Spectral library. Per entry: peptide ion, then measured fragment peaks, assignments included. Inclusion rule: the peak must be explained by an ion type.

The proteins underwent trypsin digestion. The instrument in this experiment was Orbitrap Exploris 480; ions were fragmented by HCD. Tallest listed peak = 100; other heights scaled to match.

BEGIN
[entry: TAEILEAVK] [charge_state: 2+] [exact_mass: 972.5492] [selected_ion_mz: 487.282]
m/z (Th),intensity (%),annotation
129.102,15,y1-H2O
130.086,8,y1-NH3
145.097,100,a2
147.113,16,y1
173.092,55,b2
199.181,6,internal-IL-CO
201.087,12,internal-AE
215.139,10,internal-EI-CO
227.176,6,internal-IL
243.134,15,internal-EI
246.182,9,y2
302.135,14,b3
314.171,20,internal-AEI
317.219,17,y3
356.218,7,internal-EIL
427.255,8,internal-AEIL
446.263,13,y4
485.260,5,internal-EILE
559.345,27,y5
672.429,25,y6
783.461,7,y7-H2O
801.471,43,y7
872.507,9,y8
END
Conf.: 0.99

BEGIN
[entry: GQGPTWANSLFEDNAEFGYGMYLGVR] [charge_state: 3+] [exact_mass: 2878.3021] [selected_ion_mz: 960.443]
m/z (Th),intensity (%),annotation
120.081,65,imm F
136.076,63,imm Y
159.091,8,imm W
175.119,25,y1
186.087,11,b2
201.087,7,internal-AE
249.124,8,internal-FE-CO
258.124,11,internal-WA
277.119,9,internal-FE
331.209,22,y3
444.293,16,y4
607.357,25,y5
609.276,8,b6-H2O
627.286,10,b6
680.315,7,b7-H2O
738.398,16,y6
795.420,78,y7
958.482,34,y8
994.473,7,b10-H2O
995.459,9,b10-NH3
1012.485,12,b10
1015.503,100,y9
1159.545,19,b11
1162.571,77,y10
1291.614,31,y11
1362.657,8,y12
END
Conf.: 0.99